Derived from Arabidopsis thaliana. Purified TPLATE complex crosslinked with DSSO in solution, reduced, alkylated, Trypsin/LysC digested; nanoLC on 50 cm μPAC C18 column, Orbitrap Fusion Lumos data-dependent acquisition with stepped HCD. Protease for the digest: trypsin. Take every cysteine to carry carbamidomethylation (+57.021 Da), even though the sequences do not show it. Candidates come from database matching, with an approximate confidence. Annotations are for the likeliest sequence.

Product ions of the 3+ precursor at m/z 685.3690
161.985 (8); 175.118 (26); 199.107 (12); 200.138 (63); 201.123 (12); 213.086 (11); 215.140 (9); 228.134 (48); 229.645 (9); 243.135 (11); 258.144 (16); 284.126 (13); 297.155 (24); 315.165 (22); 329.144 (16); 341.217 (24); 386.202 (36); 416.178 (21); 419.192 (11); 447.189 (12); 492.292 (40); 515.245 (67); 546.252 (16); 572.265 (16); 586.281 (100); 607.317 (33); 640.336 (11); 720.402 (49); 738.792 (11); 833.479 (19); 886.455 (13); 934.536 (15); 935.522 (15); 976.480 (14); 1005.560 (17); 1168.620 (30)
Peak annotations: 200.14 (a2+); 720.40 (y6+); 228.13 (b2+); 492.29 (y4+); 607.32 (y5+); 1168.62 (y10+); 175.12 (y1+); 341.22 (b3+); 833.48 (y7+); 1005.56 (y9+); 546.25 (internal PDAYV); 934.54 (y8+); 886.46 (b8+); 213.09 (internal PD); 215.14 (internal TL)
Leading candidate: NILPDAYVYATLIDGFIR 99%
Elemental formula: C97H148N22O27
Matched intensity: 47%
Bonds covered: 10 of 17
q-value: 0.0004
Neutral mass: 2053.085 Da
Order not shown by the fragments: N1-I2, P4-V8, G15-I17